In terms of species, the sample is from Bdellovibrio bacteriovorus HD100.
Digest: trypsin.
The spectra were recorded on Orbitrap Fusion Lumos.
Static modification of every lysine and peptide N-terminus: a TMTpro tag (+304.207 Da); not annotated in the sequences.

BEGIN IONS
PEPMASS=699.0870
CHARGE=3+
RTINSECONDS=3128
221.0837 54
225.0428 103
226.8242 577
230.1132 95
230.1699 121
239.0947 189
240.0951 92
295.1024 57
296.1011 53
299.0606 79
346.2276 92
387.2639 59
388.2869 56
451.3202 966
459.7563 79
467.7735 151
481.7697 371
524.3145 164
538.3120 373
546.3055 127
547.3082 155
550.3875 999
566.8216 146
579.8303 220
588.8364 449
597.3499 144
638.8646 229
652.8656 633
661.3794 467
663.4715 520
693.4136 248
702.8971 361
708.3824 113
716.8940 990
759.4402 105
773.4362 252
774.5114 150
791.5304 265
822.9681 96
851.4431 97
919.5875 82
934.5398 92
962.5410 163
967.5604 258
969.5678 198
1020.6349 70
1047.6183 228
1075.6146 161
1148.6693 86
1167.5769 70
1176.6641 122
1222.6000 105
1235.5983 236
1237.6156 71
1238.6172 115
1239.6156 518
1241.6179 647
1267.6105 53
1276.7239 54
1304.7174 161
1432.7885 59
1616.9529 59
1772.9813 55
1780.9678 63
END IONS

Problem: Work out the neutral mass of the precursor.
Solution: From (m/z − 1.00728) × 3 we get 2094.239 Da.

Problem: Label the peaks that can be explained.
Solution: [(230.1132, "int(TQ)"), (451.3202, "y_1"), (481.7697, "b_7^2"), (538.3120, "b_8^2"), (550.3875, "y_2"), (579.8303, "b_9-H2O^2"), (588.8364, "b_9^2"), (652.8656, "b_10^2"), (663.4715, "y_3"), (693.4136, "precursor-NH3^3"), (708.3824, "b_11-NH3^2"), (716.8940, "b_11^2"), (773.4362, "b_12^2"), (791.5304, "y_4"), (822.9681, "b_13^2"), (919.5875, "y_5"), (934.5398, "a_7"), (962.5410, "b_7"), (1020.6349, "y_6"), (1047.6183, "a_8"), (1075.6146, "b_8"), (1148.6693, "a_9"), (1176.6641, "b_9"), (1276.7239, "a_10"), (1304.7174, "b_10"), (1432.7885, "b_11")]

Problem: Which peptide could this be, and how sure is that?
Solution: RAQGGSTITQQLVK (confident, 99%)

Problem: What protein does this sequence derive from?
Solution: Penicillin-binding protein 1B (mrcB, Q6MI27), residues 246 to 259.